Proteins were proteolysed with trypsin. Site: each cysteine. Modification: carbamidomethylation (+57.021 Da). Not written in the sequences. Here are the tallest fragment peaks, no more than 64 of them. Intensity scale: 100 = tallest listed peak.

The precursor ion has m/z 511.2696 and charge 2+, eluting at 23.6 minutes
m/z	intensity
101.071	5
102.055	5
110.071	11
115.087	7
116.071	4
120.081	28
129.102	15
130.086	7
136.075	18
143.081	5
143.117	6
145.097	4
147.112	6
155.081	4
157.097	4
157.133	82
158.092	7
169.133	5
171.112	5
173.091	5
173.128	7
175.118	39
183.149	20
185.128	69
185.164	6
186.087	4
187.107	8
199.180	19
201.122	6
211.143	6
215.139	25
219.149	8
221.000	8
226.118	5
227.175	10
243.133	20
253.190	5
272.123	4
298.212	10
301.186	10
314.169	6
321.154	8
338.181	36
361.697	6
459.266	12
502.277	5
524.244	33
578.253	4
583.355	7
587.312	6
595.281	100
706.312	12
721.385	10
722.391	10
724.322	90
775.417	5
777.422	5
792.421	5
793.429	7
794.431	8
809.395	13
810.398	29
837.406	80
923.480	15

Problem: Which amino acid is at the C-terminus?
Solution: Arginine, R.

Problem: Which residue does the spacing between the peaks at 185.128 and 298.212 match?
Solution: Subtraction gives 113.084, which matches the residue mass of leucine or isoleucine (L/I) (113.084).

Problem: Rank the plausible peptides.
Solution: {"ALLEAGEYR": 0.99}

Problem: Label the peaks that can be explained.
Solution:
* 102.055 = immonium E
* 136.075 = immonium Y
* 157.133 = a2
* 158.092 = y1-NH3
* 175.118 = y1
* 185.128 = b2
* 199.180 = internal-LL-CO
* 215.139 = internal-LE-CO
* 227.175 = internal-LL
* 243.133 = internal-LE
* 298.212 = b3
* 314.169 = internal-LEA
* 321.154 = y2-NH3
* 338.181 = y2
* 524.244 = y4
* 578.253 = y5-NH3
* 595.281 = y5
* 706.312 = y6-H2O
* 724.322 = y6
* 837.406 = y7

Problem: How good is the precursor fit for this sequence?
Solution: With a calculated m/z of 511.2693, the error comes to +0.6 ppm.